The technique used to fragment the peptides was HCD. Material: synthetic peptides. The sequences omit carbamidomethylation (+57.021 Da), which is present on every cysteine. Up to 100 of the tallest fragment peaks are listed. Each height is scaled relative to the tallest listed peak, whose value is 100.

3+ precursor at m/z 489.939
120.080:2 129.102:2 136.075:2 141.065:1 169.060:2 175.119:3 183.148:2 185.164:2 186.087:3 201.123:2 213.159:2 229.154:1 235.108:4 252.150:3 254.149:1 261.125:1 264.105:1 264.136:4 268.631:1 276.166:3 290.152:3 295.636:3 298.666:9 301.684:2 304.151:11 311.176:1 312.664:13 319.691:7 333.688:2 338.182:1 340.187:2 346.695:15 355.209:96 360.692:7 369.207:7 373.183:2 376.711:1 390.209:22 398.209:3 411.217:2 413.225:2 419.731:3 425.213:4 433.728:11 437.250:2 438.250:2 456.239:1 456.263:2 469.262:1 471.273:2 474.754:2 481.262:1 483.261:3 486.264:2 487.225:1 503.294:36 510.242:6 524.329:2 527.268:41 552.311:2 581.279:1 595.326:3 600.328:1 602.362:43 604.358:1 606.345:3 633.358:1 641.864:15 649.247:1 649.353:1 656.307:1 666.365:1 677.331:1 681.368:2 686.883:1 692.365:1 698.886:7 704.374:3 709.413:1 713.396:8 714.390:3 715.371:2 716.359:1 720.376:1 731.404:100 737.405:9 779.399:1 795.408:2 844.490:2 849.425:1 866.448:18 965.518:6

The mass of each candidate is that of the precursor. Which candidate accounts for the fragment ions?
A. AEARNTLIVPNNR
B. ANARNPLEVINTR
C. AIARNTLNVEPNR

B - ANARNPLEVINTR. Matched b and y fragment ions: 2 for A, 24 for B and 2 for C.

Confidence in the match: 99%
Explained peaks:
ion	m/z
y1	175.12
y2	276.17
y3	390.21
y4	503.29
y4++	252.15
y5	602.36
y5++	301.68
y6	731.40
y7	844.49
y8++	471.27
y10++	606.35
y11++	641.86
y12++	698.89
b2	186.09
b4	413.23
b5	527.27
b5++	264.14
b6++	312.66
b7	737.41
b7++	369.21
b8	866.45
b8++	433.73
b9	965.52
b9++	483.26
y3-NH3	373.18
y4-NH3	486.26
y6-H2O	713.40
b2-NH3	169.06
b5-NH3	510.24
b6-NH3++	304.15
b7-NH3	720.38
b7-NH3++	360.69
b8-NH3	849.43
b8-NH3++	425.21
a7	709.41
internal VI-CO	185.16
internal VI	213.16
internal PLE	340.19